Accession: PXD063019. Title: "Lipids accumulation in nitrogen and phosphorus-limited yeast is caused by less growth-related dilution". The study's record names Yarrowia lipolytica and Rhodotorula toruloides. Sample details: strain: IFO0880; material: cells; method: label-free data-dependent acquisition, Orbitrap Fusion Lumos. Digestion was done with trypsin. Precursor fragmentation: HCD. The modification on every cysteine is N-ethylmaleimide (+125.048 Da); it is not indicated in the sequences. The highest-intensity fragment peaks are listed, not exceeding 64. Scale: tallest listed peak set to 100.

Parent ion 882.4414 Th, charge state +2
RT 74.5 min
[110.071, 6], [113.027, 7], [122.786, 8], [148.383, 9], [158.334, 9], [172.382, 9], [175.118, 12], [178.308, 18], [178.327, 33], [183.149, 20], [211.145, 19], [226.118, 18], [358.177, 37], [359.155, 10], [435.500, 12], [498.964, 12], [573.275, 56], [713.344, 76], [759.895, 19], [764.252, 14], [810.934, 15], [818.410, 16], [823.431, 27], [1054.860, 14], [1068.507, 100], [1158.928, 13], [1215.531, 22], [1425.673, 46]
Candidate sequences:
#1 GAPLPIM[Oxidation]PSPVDPWDR: 90%
Calculated monoisotopic mass: 1762.8712 Da | Precursor mass error: -1.7 ppm | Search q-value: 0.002 | Observed mass: 1762.868 Da | Residues whose order the peaks leave open: G1-A2, P5-I6, P8-D12, P13-D15
Peaks accounted for: 175.12: y1 | 183.15: int PL-CO | 211.15: int PL | 226.12: b3 | 358.18: int PIM[Oxidation] | 573.28: y4 | 713.34: y12^2 | 818.41: y14^2 | 1068.51: y9 | 1215.53: y10 | 1425.67: y12